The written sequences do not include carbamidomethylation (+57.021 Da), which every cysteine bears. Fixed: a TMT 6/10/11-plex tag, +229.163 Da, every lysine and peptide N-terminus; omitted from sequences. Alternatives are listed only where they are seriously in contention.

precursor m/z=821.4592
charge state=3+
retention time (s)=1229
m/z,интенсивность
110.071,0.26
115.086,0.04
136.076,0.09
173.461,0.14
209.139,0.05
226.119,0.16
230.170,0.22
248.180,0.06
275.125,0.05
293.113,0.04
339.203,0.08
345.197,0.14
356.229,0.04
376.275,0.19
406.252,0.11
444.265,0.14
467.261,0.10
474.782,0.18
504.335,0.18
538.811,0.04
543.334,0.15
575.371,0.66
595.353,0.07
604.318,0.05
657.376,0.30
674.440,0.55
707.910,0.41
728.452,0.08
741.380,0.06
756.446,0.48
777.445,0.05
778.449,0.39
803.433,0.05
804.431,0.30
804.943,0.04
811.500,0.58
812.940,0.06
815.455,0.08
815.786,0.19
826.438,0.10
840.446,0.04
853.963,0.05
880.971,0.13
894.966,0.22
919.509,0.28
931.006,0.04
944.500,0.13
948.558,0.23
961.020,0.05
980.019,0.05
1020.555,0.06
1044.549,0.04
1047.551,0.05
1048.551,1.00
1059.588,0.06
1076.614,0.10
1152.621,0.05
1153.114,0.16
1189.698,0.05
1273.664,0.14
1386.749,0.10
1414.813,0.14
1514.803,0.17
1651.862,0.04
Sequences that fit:
  DVVNVYEPQLQHHVAQK [very strong, 99%]
Elemental formula: C105[13C]8H178N28[15N]2O31
Precursor mass error: +3.0 ppm
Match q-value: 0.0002
Protein: UDP-N-acetylhexosamine pyrophosphorylase (UAP1, Q16222)
Location: 340-356
Organism: Homo sapiens
Neutral mass: 2461.356 Da
Annotated peaks:
| m/z | ion |
|---|---|
| 1048.551 | b7 |
| 575.371 | y3 |
| 811.500 | y5 |
| 674.440 | y4 |
| 756.446 | b5 |
| 707.910 | y10++ |
| 657.376 | b4 |
| 919.509 | b6 |
| 110.071 | immonium H |
| 948.558 | y6 |
| 230.170 | cleaved tag |
| 894.966 | b13++ |
| 376.275 | y1 |
| 815.786 | parent-NH3+++ |
| 474.782 | y6++ |
| 504.335 | y2 |
| 1514.803 | b11 |
| 226.119 | int. PQ |
| 543.334 | b3 |
| 444.265 | b2 |
| 345.197 | b1 |
| 1273.664 | b9 |
| 1414.813 | y10 |
| 944.500 | b14++ |
| 406.252 | y5++ |
| 467.261 | int. PQLQ |
| 826.438 | b12++ |
| 1386.749 | b10 |
| 1076.614 | y7 |
| 136.076 | immonium Y |
| 728.452 | a5 |
| 815.455 | parent-H2O+++ |
| 339.203 | int. PQL |
| 595.353 | y8++ |
| 741.380 | int. PQLQHH |
| 1059.588 | y16++ |
| 1020.555 | a7 |
| 1189.698 | y8 |
| 275.125 | int. HH |
| 853.963 | y12++ |
| 980.019 | b15++ |
| 604.318 | int. PQLQH |
| 1651.862 | b12 |
| 293.113 | int. YE |
| 538.811 | y7++ |

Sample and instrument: Origin (species): Homo sapiens. Recorded for this sample: material: sperm from semen; clinical group: normal. Enzyme used for proteolysis: trypsin. MS2 spectra: HCD, acquired on Orbitrap Fusion.